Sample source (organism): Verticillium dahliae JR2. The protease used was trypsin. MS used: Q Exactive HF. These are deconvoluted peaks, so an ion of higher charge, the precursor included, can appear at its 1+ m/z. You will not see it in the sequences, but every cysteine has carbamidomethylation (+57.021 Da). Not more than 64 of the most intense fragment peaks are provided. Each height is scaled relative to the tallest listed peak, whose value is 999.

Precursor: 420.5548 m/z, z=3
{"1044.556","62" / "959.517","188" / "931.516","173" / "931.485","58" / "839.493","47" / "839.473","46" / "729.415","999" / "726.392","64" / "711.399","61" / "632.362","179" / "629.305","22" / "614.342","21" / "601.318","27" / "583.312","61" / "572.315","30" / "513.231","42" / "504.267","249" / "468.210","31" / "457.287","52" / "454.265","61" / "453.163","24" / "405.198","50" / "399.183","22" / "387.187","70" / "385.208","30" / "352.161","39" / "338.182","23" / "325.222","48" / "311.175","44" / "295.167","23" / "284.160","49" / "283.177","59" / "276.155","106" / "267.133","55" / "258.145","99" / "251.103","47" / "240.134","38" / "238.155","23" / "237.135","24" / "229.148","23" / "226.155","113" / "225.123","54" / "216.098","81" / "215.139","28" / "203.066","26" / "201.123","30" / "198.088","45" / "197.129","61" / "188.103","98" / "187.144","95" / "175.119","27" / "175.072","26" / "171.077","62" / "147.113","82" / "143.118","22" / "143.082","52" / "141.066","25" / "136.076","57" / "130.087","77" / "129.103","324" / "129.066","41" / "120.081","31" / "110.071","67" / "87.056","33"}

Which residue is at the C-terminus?
It is lysine (K).

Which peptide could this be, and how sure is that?
NTLSDPKVEEK, probability 99%

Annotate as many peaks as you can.
87.056 (a(1)), 129.103 (y(1)-H2O), 130.087 (y(1)-NH3), 147.113 (y(1)), 175.072 (internal-SD-CO), 187.144 (internal-TL-CO), 188.103 (a(2)), 197.129 (internal-TL-H2O), 198.088 (b(2)-H2O), 201.123 (internal-LS), 203.066 (internal-SD), 215.139 (internal-TL), 216.098 (b(2)), 226.155 (internal-PK), 258.145 (y(2)-H2O), 276.155 (y(2)), 311.175 (b(3)-H2O), 325.222 (internal-PKV), 387.187 (y(3)-H2O), 405.198 (y(3)), 454.265 (internal-PKVE), 504.267 (y(4)), 513.231 (b(5)-H2O), 583.312 (internal-PKVEE), 632.362 (y(5)), 711.399 (y(6)-H2O), 729.415 (y(6)), 1044.556 (y(9))